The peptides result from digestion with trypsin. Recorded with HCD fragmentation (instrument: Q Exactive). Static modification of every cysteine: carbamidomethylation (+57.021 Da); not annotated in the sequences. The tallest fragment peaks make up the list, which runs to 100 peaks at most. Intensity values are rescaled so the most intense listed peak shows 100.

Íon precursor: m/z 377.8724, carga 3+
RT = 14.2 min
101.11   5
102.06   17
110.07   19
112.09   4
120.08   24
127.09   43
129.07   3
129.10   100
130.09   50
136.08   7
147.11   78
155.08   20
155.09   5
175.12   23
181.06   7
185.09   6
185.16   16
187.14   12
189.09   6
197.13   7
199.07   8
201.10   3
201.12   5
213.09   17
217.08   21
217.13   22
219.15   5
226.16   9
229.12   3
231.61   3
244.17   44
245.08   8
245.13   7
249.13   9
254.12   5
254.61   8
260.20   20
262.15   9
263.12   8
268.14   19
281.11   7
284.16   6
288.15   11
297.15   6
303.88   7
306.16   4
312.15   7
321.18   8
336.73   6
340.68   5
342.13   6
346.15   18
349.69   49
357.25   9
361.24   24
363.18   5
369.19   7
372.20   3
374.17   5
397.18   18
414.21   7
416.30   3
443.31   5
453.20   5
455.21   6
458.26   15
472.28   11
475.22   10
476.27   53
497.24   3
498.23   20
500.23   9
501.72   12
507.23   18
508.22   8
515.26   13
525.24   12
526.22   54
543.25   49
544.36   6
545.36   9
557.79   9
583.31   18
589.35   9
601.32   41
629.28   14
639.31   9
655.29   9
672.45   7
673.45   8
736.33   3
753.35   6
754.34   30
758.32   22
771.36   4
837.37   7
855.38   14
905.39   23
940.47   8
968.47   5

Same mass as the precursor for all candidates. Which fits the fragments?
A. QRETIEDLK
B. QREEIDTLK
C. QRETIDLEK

Option: B; peptide: QREEIDTLK. Matches (b and y ions) = 4 for A, 8 for B and 3 for C.

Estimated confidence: 99%
Matched peaks: 129.10 [y1-H2O+], 147.11 [y1+], 526.22 [b4-NH3+], 476.27 [y4+], 130.09 [y1-NH3+], 543.25 [b4+], 754.34 [b6-NH3+], 361.24 [y3+], 260.20 [y2+], 268.14 [b2-NH3+], 397.18 [b3-NH3+], 102.06 [imm E], 458.26 [y4-H2O+], 855.38 [b7-NH3+], 515.26 [a4+], 525.24 [b4-H2O+], 639.31 [b5-NH3+], 589.35 [y5+], 263.12 [b4-H2O++], 414.21 [b3+], 753.35 [b6-H2O+], 968.47 [b8-NH3+], 101.11 [imm K], 112.09 [imm R-NH3], 771.36 [b6+]